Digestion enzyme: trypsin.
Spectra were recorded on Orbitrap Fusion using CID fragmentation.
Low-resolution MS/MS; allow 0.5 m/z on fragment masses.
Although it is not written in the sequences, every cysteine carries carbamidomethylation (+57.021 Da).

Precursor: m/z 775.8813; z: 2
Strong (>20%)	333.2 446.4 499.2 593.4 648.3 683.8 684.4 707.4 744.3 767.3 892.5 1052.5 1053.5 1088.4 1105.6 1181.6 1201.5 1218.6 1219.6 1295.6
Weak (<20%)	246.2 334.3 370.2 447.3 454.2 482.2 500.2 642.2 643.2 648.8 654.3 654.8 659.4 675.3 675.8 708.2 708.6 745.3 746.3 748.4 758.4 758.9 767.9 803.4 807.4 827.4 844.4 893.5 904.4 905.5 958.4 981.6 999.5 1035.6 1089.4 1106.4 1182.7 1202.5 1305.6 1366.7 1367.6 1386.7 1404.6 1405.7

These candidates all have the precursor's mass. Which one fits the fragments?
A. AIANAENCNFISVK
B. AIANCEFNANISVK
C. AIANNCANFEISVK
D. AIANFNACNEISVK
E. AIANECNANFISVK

Option E.

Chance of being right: 99%
Annotated peaks: 246.2 y2, 333.2 y3, 370.2 b4, 446.4 y4, 447.3 y4 isotope, 482.2 b5-NH3, 499.2 b5, 500.2 b5 isotope, 593.4 y5, 642.2 b6-NH3, 648.3 y11²⁺, 659.4 b6, 683.8 y12²⁺, 707.4 y6, 708.2 y6 isotope, 767.3 prec-H2O²⁺, 827.4 b8-NH3, 844.4 b8, 892.5 y8, 893.5 y8 isotope, 958.4 b9, 1052.5 y9, 1053.5 y9 isotope, 1088.4 b10-NH3, 1089.4 b10-NH3 isotope, 1105.6 b10, 1106.4 b10 isotope, 1181.6 y10, 1182.7 y10 isotope, 1201.5 b11-NH3, 1202.5 b11-NH3 isotope, 1218.6 b11, 1219.6 b11 isotope, 1295.6 y11, 1305.6 b12, 1366.7 y12, 1386.7 b13-H2O, 1404.6 b13, 1405.7 b13 isotope